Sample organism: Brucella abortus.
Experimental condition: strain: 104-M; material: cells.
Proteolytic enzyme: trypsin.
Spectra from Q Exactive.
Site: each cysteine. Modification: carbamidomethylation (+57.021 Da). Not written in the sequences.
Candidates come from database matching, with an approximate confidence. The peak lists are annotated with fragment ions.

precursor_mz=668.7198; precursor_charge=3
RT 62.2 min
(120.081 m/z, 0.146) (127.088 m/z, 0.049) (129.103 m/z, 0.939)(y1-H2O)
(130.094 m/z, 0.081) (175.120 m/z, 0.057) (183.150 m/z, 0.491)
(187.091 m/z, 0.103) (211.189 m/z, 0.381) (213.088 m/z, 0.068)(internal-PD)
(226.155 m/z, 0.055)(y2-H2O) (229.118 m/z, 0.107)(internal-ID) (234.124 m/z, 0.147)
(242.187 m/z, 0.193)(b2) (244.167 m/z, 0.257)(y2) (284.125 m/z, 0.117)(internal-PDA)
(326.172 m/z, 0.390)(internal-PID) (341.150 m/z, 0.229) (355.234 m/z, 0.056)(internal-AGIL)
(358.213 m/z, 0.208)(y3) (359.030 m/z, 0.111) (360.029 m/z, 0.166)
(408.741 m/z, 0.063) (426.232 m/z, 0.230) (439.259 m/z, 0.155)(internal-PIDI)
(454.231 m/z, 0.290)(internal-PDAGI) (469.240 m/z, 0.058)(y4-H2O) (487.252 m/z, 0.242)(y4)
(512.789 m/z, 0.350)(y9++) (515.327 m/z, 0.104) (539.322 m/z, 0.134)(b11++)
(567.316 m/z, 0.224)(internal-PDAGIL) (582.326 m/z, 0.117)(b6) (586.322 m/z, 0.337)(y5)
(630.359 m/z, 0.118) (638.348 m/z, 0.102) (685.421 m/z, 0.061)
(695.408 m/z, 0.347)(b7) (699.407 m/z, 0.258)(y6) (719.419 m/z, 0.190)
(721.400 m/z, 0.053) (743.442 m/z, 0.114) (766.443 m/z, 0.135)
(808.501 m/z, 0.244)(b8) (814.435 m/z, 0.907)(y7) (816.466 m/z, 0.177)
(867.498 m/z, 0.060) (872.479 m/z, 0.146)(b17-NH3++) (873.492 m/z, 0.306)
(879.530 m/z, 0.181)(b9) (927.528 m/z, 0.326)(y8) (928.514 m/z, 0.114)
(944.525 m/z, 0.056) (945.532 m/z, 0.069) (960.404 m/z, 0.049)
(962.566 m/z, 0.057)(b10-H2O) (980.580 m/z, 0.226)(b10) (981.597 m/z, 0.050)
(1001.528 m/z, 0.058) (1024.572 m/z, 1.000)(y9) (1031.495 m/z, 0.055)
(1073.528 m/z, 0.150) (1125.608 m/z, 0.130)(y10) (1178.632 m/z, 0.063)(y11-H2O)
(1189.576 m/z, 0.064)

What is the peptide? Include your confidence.
LKPDAGILATPIDIVENPK
Confidence: near certain